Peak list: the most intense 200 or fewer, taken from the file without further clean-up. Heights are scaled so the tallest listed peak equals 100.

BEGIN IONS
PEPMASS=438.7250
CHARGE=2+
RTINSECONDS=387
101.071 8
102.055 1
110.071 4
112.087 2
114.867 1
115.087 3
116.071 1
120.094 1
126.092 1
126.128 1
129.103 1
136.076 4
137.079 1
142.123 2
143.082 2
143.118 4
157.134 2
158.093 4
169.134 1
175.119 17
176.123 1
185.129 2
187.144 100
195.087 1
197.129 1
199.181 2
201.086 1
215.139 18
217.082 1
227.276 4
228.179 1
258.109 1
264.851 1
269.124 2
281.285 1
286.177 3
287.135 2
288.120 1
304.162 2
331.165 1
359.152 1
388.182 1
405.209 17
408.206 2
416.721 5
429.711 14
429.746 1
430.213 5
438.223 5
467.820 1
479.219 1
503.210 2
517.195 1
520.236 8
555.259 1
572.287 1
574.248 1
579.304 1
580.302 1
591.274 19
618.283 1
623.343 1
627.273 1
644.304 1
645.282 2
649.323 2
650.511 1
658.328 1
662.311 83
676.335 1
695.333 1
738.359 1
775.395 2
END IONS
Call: TLAADTER
Reliability: very strong
Mods: none
Chemical formula: C35H61N11O15
Mass error: +0.7 ppm
Precursor neutral mass: 875.435 Da
Cleavage: one end was not made by the enzyme
Explained peaks: 175.119: y_1, 304.162: y_2, 405.209: y_3, 520.236: y_4, 591.274: y_5, 662.311: y_6, 775.395: y_7, 215.139: b_2, 286.177: b_3, 158.093: y_1-NH3, 287.135: y_2-NH3, 388.182: y_3-NH3, 503.210: y_4-NH3, 574.248: y_5-NH3, 644.304: y_6-H2O, 645.282: y_6-NH3, 197.129: b_2-H2O, 187.144: a_2, 115.087: int AA-CO, 143.082: int AA, 157.134: int LA-CO, 185.129: int LA, 217.082: int DT, 258.109: int AAD, 288.120: int ADT, 102.055: imm(E), 112.087: imm(R-NH3), 176.123: y_1 13C

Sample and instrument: Enzymatic digestion was performed using trypsin. These are HCD spectra.